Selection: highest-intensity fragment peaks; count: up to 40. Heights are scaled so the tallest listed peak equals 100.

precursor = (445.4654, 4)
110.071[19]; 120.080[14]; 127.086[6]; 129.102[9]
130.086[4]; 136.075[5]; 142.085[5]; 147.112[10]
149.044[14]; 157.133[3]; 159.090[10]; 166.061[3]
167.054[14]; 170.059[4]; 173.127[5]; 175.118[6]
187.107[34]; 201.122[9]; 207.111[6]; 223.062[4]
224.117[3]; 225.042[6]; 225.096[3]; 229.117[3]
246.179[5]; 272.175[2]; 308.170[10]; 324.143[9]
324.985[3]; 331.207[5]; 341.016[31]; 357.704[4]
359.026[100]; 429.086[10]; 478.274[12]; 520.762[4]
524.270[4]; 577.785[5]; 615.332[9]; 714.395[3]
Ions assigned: 110.071 [Imm-H]; 120.080 [Imm-F]; 159.090 [Imm-W]; 175.118 [y1]; 187.107 [a2]; 308.170 [y5^2]; 331.207 [y3]; 357.704 [y6^2]; 478.274 [y4]; 577.785 [y10^2]; 615.332 [y5]; 714.395 [y6]
Best match: DVWHSPNNDVHFGVR
Conf.: good
Modified residues: none | Chemical formula: C79H111N25O23 | Mass error: +2.3 ppm | Matched intensity: 31% | Backbone bonds with an ion: 6 of 14 | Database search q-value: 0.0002 | Precursor neutral mass: 1777.832 Da | Order not shown by the fragments: D1-S5, P6-D9, G13-V14

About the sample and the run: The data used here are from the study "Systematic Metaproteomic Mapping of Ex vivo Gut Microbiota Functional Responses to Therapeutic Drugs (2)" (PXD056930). The sample: organism: human gut metagenome; material: feces (ex vivo cultured gut microbiota). Enzyme used for proteolysis: trypsin. Instrument and fragmentation method: Orbitrap Exploris 480, HCD.